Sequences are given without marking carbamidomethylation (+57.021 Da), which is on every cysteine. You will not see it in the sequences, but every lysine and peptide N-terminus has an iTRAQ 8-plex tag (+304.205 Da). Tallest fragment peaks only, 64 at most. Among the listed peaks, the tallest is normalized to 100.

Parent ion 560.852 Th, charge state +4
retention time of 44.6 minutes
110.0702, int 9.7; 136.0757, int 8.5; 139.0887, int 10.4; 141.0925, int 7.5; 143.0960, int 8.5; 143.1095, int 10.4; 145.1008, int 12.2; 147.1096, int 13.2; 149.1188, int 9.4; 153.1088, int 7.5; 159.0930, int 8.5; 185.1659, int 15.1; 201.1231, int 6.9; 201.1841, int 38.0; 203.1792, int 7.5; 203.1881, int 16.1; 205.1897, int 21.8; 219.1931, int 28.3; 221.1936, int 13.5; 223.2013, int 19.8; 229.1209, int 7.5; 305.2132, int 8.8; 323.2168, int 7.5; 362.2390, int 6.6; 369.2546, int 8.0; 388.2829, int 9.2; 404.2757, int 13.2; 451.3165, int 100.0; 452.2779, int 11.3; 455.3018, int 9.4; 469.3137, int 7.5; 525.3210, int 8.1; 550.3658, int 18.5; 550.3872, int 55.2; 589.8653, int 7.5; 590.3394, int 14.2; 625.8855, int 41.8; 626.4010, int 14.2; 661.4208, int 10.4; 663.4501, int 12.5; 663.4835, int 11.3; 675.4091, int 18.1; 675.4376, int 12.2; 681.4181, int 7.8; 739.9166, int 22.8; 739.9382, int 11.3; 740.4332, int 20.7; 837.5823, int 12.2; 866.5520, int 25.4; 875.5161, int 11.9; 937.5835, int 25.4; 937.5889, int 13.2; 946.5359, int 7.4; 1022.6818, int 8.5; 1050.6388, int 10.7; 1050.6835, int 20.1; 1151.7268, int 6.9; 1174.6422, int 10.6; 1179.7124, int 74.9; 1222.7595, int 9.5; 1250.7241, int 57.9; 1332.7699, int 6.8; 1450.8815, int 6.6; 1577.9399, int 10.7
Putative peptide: KEALEAVEVLVK, 99%
Mods: only the fixed ones | Calculated monoisotopic mass: 2239.3919 Da | Share of listed intensity explained: 39% | Backbone bonds with an ion: 11 of 11 | Protein match: TOG domain-containing protein (CKAP5, A0ABI7XVF3) | Protein positions: 297-308 | Taxon: Felis catus | Precursor neutral mass: 2239.379 Da | Stretches of unproven order: none
Peak annotations: 305.21 cleaved tag, 369.25 b1²⁺, 451.32 y1, 550.39 y2, 625.89 b6²⁺, 663.48 y3, 675.41 b7²⁺, 739.94 b8²⁺, 866.55 b2, 937.59 b3, 1022.68 a4, 1050.68 b4, 1151.73 a5, 1179.71 b5, 1577.94 b9

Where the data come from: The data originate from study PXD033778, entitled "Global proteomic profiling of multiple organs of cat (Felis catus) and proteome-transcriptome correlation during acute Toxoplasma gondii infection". The sample originates from Felis catus. Recorded for this sample: time: 7 days post-infection. Proteins were subjected to digestion with trypsin. MS instrument: TripleTOF 5600.